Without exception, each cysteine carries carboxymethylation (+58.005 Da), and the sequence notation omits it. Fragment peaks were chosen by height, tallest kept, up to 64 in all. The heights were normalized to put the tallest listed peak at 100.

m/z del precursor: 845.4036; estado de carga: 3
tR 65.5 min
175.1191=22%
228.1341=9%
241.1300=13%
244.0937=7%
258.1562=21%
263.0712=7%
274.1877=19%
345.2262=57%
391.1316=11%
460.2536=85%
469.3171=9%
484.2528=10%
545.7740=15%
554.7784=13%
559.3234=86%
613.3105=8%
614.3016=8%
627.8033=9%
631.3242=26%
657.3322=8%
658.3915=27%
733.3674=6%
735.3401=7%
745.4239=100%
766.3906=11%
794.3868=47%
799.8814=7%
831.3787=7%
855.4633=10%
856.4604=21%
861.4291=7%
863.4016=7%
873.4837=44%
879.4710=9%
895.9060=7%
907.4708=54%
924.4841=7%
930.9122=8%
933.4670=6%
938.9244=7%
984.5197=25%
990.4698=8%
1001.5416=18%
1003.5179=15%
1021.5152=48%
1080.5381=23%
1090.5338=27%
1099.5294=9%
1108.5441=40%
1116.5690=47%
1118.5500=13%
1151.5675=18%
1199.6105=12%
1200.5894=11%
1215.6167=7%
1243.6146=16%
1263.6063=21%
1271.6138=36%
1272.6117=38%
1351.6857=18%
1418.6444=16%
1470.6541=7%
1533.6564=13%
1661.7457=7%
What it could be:
1. TRPEFYLNSYM[Oxidation]DQQSVVN[Deamidated]AVR: very high, 99%
Mods: oxidation on M11 and deamidation on N18
Formula: C110H168N30O37S
Calculated monoisotopic mass: 2533.1907 Da
Precursor error: -0.7 ppm
Cleavages seen: 18 of 20
Observed mass: 2533.189 Da
Matched peaks:
y7	745.4239
y5	559.3234
y4	460.2536
y3	345.2262
b7	907.4708
b8	1021.5152
b6	794.3868
y10	1116.5690
y8	873.4837
b9	1108.5441
b10 isotope	1272.6117
b10	1271.6138
b9-H2O	1090.5338
y6	658.3915
b5	631.3242
y9-NH3	984.5197
y1	175.1191
b2	258.1562
y8-NH3	856.4604
y11	1263.6063
y2	274.1877
y9	1001.5416
b11	1418.6444
a10	1243.6146
b9-H2O 2+	545.7740
b2-NH3	241.1300
b9 2+	554.7784
y11-CH4SO	1199.6105
a6	766.3906
M[Oxidation]DQ internal	391.1316
b4	484.2528
y8-H2O	855.4633
a7	879.4710
LN internal	228.1341
b10-NH3 2+	627.8033
b5-NH3	614.3016
b5-H2O	613.3105
b13 2+	831.3787
M[Oxidation]D internal	263.0712
b13	1661.7457
DQ internal	244.0937
b15 2+	938.9244

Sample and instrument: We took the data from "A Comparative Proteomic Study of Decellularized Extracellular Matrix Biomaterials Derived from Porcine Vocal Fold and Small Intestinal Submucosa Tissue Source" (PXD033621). This one is from Sus scrofa. Sample conditions: material: vocal fold; treatment: decellularized. Enzymatic digestion was performed using trypsin. The instrument was Orbitrap Fusion.